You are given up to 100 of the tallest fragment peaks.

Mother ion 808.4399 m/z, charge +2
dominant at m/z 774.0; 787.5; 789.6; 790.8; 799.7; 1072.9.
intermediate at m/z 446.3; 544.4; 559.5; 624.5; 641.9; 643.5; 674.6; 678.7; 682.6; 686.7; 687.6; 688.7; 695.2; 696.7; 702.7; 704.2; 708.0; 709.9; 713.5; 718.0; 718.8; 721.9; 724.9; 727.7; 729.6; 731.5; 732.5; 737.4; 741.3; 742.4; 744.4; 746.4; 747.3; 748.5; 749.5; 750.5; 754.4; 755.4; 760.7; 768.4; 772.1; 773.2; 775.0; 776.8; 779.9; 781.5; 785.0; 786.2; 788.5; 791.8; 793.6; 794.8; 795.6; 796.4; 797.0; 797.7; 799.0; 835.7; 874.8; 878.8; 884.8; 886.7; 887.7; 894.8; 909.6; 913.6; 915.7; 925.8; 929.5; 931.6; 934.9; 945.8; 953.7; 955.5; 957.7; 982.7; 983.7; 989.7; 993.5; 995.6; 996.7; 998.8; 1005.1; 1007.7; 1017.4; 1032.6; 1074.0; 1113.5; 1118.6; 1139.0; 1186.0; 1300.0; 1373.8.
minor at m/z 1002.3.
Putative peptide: NTTNIDAVIDWLIK
Confidence in the match: 0.90
PTMs: none; Calculated mass: 1614.8617 Da; Precursor mass error: +2.2 ppm; Matched intensity: 19%; Bonds covered: 8 of 13; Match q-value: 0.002
Explained peaks:
y4	559.5
y5	674.6
y6	787.5
y7	886.7
y8	957.7
y9	1072.9
y10	1186.0
y11	1300.0
b5	544.4
b7-NH3	713.5
precursor-H2O++	799.7
y6 isotope	788.5
y7 isotope	887.7
y9 isotope	1074.0

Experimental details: This sample is of Selaginella moellendorffii origin. The sample: run type: fraction series; material: green tissue; extract: native protein extract, size exclusion chromatography; fraction: SEC fraction 20. Protease: trypsin. Tandem mass spectra were obtained on Orbitrap Fusion Lumos. Low-resolution MS/MS; allow 0.5 m/z on fragment masses.